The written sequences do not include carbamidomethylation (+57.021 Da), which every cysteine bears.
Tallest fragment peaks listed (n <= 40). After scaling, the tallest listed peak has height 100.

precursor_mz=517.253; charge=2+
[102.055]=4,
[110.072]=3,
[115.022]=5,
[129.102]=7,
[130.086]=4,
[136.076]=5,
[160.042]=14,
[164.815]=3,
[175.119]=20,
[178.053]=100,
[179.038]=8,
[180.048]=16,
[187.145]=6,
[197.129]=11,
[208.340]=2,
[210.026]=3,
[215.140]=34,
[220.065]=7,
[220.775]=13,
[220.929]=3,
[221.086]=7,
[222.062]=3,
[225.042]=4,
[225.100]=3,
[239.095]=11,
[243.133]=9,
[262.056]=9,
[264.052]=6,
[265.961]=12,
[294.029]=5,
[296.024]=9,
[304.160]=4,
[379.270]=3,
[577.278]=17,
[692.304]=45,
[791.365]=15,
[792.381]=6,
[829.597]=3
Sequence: ELVDCLER (98%)
Modified residues: only the fixed ones | Chemical formula: C42H72N12O16S | Monoisotopic mass: 1032.4910 Da | Matched intensity: 34% | Measured neutral mass: 1032.491 Da | Residues the ladder does not order: E1-L2, C5-L6
Peak annotations: 692.304 y_5, 215.140 a_2, 175.119 y_1, 577.278 y_4, 791.365 y_6, 243.133 b_2, 102.055 a_1, 304.160 y_2

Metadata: Enzyme used for proteolysis: trypsin. MS instrument: Orbitrap Fusion. The peak lists were processed by MaxQuant, which moves fragments of known charge to their 1+ m/z.